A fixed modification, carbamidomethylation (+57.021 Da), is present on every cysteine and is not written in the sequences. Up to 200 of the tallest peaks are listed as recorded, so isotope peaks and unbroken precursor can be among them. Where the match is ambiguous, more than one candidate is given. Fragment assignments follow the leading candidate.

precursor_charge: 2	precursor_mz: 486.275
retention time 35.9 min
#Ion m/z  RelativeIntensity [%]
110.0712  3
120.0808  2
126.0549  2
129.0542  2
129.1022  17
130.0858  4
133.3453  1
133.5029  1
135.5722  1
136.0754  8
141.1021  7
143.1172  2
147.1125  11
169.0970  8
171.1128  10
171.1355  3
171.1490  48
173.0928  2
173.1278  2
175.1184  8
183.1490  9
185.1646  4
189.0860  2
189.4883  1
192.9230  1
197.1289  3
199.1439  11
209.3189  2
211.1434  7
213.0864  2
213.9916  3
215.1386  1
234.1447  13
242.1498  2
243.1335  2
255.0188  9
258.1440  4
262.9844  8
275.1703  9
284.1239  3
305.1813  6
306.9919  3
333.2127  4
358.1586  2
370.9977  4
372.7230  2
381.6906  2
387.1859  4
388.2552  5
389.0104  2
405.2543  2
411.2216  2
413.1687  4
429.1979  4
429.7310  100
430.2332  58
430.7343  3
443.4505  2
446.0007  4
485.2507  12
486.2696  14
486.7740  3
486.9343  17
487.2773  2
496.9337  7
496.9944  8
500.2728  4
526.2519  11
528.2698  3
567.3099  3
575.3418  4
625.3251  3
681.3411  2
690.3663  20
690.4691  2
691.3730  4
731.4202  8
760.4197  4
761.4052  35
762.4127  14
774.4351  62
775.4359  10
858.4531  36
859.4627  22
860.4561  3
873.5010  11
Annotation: 129.1022 y1-H2O, 130.0858 y1-NH3, 141.1021 internal PA-CO, 147.1125 y1, 169.0970 internal PA, 183.1490 a2, 211.1434 b2, 215.1386 y4-NH3++, 234.1447 y2, 243.1335 internal EL, 284.1239 internal PAD, 333.2127 y3, 358.1586 internal DEL, 413.1687 internal PADE, 429.1979 internal ADEL, 429.7310 y8++, 430.2332 y8++ isotope, 430.7343 y8++ 2nd isotope, 486.2696 precursor++, 486.7740 precursor++ isotope, 487.2773 precursor++ 2nd isotope, 526.2519 b5, 575.3418 y5, 690.3663 y6, 691.3730 y6 isotope, 761.4052 y7, 762.4127 y7 isotope, 858.4531 y8, 859.4627 y8 isotope
Leading candidate: LPADELVSK, probability 0.99
PTMs: none
Molecular formula: C43H74N10O15
Calculated monoisotopic mass: 970.5335 Da
Backbone bonds with an ion: 8 of 8
Source protein: Clustered mitochondria protein homolog (CLUH, O75153)
Location: 859-867
Order taken from the database: none

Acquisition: The sample derives from Homo sapiens. Fragmentation mode: HCD.